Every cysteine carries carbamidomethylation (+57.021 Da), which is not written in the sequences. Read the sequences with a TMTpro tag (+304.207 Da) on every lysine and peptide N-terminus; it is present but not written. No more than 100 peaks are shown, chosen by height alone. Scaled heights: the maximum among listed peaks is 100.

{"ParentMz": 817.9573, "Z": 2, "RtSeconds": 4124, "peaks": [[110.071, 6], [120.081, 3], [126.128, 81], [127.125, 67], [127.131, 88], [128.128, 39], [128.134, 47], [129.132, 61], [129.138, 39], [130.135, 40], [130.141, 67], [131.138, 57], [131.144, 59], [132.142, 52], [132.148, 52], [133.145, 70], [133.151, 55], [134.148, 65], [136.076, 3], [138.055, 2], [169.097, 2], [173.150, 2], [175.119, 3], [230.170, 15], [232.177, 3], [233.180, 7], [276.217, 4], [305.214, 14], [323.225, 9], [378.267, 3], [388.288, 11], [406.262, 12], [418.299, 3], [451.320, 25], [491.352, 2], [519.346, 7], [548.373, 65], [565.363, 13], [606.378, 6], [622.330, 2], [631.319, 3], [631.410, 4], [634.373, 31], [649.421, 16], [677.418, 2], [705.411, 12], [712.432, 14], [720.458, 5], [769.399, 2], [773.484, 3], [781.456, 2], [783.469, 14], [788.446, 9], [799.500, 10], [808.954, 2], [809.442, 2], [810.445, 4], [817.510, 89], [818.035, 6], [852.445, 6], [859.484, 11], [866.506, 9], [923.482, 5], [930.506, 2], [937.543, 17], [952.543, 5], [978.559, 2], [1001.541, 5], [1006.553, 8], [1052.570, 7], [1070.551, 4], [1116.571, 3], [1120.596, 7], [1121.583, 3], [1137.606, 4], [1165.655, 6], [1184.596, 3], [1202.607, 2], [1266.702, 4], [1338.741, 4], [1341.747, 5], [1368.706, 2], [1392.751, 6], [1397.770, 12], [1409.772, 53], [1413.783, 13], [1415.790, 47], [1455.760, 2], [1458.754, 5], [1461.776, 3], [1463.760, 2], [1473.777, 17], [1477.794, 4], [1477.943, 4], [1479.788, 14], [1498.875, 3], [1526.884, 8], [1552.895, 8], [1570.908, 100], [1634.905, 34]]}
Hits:
  TLDAM[Oxidation]AFNK (0.99)
Chemical formula: C60[13C]14H121N13[15N]4O21S; Monoisotopic mass: 1633.8995 Da; Bonds covered: 8 of 8
Ion assignments: 451.320 y1, 565.363 y2, 712.432 y3, 783.469 y4, 930.506 y5, 1001.541 y6, 1116.571 y7, 406.262 b1, 519.346 b2, 634.373 b3, 705.411 b4, 852.445 b5, 923.482 b6, 1070.551 b7, 1184.596 b8, 866.506 y5-CH4SO, 937.543 y6-CH4SO, 1052.570 y7-CH4SO, 1165.655 y8-CH4SO, 788.446 b5-CH4SO, 859.484 b6-CH4SO, 1006.553 b7-CH4SO, 1120.596 b8-CH4SO, 378.267 a1, 491.352 a2, 606.378 a3, 677.418 a4, 808.954 parent-H2O^2+, 809.442 parent-NH3^2+, 1634.905 parent, 120.081 imm F, 305.214 cleaved tag, 126.128 reporter, 127.125 reporter, 127.131 reporter, 128.128 reporter, 128.134 reporter, 129.132 reporter, 129.138 reporter, 130.135 reporter, 130.141 reporter, 131.138 reporter, 131.144 reporter, 132.142 reporter, 132.148 reporter, 133.145 reporter, 133.151 reporter, 134.148 reporter

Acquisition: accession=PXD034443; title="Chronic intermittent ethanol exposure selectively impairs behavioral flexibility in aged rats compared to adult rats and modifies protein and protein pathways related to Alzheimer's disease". The sample originates from Rattus norvegicus. Sample details: material: hippocampus; time: young adult (8 weeks old at start); tmt mix: ethanol gavage and water gavage rats; fraction: 7. Digestion was done with trypsin. Which instrument? Q Exactive HF.